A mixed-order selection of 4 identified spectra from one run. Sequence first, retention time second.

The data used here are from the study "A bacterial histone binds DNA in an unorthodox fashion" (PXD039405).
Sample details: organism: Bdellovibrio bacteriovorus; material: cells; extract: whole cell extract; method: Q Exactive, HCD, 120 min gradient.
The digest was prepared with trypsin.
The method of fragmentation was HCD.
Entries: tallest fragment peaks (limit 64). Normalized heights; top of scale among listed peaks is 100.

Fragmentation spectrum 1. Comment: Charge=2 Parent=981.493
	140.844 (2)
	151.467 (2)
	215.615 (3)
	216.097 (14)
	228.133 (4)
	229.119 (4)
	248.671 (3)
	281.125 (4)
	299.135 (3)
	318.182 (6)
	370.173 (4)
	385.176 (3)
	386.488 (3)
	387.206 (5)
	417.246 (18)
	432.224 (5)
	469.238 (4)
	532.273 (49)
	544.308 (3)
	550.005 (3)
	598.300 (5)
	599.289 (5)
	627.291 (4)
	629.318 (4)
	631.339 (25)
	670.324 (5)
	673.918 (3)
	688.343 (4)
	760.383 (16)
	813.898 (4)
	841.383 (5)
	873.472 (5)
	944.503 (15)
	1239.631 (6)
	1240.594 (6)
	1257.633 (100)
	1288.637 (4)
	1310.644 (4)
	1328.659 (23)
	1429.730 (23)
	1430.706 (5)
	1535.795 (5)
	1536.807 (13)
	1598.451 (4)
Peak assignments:
y4+: 417.246
y5+: 532.273
y6+: 631.339
y7+: 760.383
y8+: 873.472
y9+: 944.503
y12+: 1257.633
y12++: 629.318
y13+: 1328.659
y14+: 1429.730
b3+: 318.182
b4+: 432.224
b14+: 1430.706
y12-H2O+: 1239.631
y12-NH3+: 1240.594
y13-H2O+: 1310.644
y16-H2O++: 813.898
int NT: 216.097
int IN: 228.133
int EV: 229.119
Candidates, best first:
* FGINTTAPSEALEVN(+0.98)GNVK (99%)
Retention time: 110.9 min

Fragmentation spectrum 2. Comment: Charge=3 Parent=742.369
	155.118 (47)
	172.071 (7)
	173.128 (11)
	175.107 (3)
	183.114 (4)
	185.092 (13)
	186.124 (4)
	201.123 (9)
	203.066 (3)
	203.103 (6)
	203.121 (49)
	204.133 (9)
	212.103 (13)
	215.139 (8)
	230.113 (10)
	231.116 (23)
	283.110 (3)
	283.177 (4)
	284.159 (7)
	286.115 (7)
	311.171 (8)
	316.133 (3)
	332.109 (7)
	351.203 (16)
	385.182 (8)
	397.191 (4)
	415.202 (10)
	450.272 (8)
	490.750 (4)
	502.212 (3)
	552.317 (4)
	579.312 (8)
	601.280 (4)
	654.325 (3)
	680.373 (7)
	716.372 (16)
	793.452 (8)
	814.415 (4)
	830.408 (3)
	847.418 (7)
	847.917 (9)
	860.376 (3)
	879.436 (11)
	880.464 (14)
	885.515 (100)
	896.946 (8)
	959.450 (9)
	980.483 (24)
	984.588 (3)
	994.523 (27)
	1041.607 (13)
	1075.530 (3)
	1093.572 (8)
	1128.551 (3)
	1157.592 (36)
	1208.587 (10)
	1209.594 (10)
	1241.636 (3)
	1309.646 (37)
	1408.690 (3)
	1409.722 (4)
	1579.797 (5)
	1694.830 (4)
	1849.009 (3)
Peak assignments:
y2+: 204.133
y3+: 351.203
y4+: 450.272
y5+: 579.312
y6+: 716.372
y7+: 879.436
y8+: 980.483
y8++: 490.750
y9+: 1093.572
y10+: 1208.587
y11+: 1309.646
y12+: 1408.690
y14+: 1579.797
y15++: 847.418
y16++: 896.946
b2+: 231.116
y2-H2O+: 186.124
b4-H2O+: 415.202
a2+: 203.121
int NGN: 286.115
int VNGN: 385.182
y15++ 13C: 847.917
y10+ 13C: 1209.594
Candidates, best first:
* VMTTVNGNVTDITYHEVFGK (99%)
Retention time: 112.7 min

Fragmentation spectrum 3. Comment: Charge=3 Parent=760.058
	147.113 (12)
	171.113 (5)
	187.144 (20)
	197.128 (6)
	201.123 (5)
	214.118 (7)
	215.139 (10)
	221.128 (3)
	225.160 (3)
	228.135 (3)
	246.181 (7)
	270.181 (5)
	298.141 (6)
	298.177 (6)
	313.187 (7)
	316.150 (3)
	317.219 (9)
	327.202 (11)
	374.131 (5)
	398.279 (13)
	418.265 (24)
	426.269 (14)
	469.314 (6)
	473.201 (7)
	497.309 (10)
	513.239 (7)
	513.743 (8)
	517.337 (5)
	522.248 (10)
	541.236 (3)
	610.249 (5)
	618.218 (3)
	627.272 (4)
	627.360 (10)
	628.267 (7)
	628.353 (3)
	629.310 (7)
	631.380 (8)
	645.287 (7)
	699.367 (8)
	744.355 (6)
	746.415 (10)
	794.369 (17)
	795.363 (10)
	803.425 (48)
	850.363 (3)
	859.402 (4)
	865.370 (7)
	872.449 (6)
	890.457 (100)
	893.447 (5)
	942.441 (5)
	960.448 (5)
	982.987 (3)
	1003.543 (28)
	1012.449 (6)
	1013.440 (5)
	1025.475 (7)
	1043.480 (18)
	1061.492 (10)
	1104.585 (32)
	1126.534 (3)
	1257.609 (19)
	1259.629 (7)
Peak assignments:
y1+: 147.113
y2+: 246.181
y3+: 317.219
y4+: 418.265
y5+: 517.337
y6+: 631.380
y8+: 803.425
y9+: 890.457
y10+: 1003.543
y11+: 1104.585
b2+: 171.113
b3+: 270.181
b4+: 327.202
b5+: 426.269
b6+: 497.309
b8+: 699.367
b9+: 859.402
b10+: 960.448
b11+: 1061.492
y4-NH3++: 201.123
y9-H2O+: 872.449
b10-H2O+: 942.441
b11-H2O+: 1043.480
b13-H2O+: 1257.609
a5+: 398.279
a6+: 469.314
int TL-CO: 187.144
int TL-H2O: 197.128
int NV: 214.118
int TL: 215.139
int GVA: 228.135
int GVGV: 313.187
int SGDN: 374.131
Candidates, best first:
* LGVGVASDC(+57.02)TTLTISGDNVTAVK (99%)
Retention time: 113.7 min

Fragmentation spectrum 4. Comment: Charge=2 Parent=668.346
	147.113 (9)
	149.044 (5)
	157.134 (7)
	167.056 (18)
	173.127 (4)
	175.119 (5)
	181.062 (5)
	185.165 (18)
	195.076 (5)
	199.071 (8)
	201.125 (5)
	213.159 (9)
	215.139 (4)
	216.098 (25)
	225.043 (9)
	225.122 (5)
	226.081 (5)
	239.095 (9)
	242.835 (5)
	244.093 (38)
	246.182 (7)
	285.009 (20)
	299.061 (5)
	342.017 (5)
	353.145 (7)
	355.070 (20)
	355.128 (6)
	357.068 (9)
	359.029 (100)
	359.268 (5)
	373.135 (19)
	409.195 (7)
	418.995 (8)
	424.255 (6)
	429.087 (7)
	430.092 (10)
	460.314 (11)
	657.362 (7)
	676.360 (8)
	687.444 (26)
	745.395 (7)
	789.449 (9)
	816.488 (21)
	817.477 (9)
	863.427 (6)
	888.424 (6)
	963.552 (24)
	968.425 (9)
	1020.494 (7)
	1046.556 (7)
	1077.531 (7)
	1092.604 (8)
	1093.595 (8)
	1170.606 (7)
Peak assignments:
y1+: 147.113
y2+: 246.182
y3+: 359.268
y4+: 460.314
y7+: 687.444
y8+: 816.488
y9+: 963.552
y10+: 1092.604
b2+: 244.093
b3+: 373.135
b2-H2O+: 226.081
b3-H2O+: 355.128
a2+: 216.098
Candidates, best first:
* NEEFEGAVTIVK (99%)
Retention time: 92.9 min